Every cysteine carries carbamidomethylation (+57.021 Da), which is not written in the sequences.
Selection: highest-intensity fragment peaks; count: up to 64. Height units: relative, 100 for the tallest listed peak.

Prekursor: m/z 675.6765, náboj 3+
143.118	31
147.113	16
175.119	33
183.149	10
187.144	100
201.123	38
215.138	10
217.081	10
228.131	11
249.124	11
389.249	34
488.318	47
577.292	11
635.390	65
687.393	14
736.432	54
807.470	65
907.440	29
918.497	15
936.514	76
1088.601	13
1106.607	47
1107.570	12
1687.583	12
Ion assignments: 175.119 -> y(1) +R | 389.249 -> y(3) +IT | 488.318 -> y(4) +V | 635.390 -> y(5) +F | 736.432 -> y(6) +T | 807.470 -> y(7) +A | 936.514 -> y(8) +E | 1106.607 -> y(10) +GI | 918.497 -> y(8)-H2O | 1088.601 -> y(10)-H2O | 187.144 -> internal IT-CO | 215.138 -> internal IT | 217.081 -> internal DT | 228.131 -> internal LN | 249.124 -> internal TF
Call: AADTMLNMAGIEATFVITR
P(correct): 90%
Mods: none | Chemical formula: C87H145N23O28S2 | Error: +0.3 ppm | Backbone bonds with an ion: 8 of 18 | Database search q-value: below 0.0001 | From protein: Cyclic-di-AMP phosphodiesterase (IGS65_007480, A0AAX1K1C2) | Precursor neutral mass: 2024.008 Da | Stretches of unproven order: A1-A9, G10-I11, I17-T18

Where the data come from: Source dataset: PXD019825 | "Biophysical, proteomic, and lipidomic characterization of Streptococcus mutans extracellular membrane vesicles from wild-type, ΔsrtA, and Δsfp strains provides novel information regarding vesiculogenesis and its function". Material from Streptococcus mutans serotype C was analysed. Bligh and Dyer protein extraction, trypsin/Lys-C digestion, nanoLC on C18 with a 260 min gradient, Q Exactive HF Orbitrap, label-free, data-dependent acquisition. Sample details: material: cytoplasmic membrane; medium: Terleckyj defined medium; genotype: srtA deletion. Protease used: trypsin. Instrument used: Q Exactive HF.